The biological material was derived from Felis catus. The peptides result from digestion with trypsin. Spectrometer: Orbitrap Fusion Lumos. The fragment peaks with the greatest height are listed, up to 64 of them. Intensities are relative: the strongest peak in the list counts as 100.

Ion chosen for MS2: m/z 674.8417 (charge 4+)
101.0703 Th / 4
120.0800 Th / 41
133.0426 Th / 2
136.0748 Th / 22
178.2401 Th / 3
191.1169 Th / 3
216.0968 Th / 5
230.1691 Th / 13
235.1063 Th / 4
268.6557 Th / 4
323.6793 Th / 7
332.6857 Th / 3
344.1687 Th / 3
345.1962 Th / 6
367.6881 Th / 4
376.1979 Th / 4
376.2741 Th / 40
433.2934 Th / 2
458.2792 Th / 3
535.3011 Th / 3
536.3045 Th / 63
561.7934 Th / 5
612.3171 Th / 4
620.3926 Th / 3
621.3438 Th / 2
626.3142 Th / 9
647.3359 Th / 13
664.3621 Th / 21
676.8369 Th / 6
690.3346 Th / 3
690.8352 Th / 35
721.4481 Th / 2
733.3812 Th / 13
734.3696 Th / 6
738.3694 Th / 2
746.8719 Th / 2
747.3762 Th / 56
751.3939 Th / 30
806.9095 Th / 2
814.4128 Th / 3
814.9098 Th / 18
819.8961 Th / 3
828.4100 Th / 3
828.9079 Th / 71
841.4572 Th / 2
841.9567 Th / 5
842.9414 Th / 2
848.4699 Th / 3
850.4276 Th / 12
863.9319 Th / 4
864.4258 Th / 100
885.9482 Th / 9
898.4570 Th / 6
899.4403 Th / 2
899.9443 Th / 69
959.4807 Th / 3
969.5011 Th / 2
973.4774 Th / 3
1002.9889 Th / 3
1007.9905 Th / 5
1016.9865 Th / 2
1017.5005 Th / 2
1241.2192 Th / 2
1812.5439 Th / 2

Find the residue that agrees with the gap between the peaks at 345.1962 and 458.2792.
Observed 113.0830, residue mass 113.0841, matched to leucine or isoleucine (L/I).

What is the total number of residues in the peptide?
18 amino acid residues.

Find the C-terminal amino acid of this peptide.
That is lysine (K).

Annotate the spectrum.
376.2741 y1 +K[+229.1629] | 536.3045 y2 +C[+57.0215] | 268.6557 y2(2+) | 664.3621 y3 +Q | 332.6857 y3(2+) | 751.3939 y4 +S | 376.1979 y4(2+) | 898.4570 y5 +F | 969.5011 y6 +A | 345.1962 b1 +[+229.1629]-D | 458.2792 b2 +L | 621.3438 b3 +Y | 561.7934 b7(2+) | 626.3142 b8(2+) +E | 690.8352 b9(2+) +E | 747.3762 b10(2+) +L | 828.9079 b11(2+) +Y | 864.4258 b12(2+) +A | 899.9443 b13(2+) +A | 973.4774 b14(2+) +F | 1016.9865 b15(2+) +S | 647.3359 y3-NH3 | 733.3812 y4-H2O | 367.6881 y4-NH3(2+) | 734.3696 b4-H2O | 738.3694 b10-H2O(2+) | 819.8961 b11-H2O(2+) | 1007.9905 b15-H2O(2+) | 216.0968 internal-SQ | 235.1063 internal-YA | 101.0703 Imm-Q | 120.0800 Imm-F | 133.0426 Imm-C(cam) | 136.0748 Imm-Y | 230.1691 whole tag

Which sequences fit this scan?
1. [+229.1629]-DLYMVRDEELYAAFSQC[+57.0215]K[+229.1629]	almost certain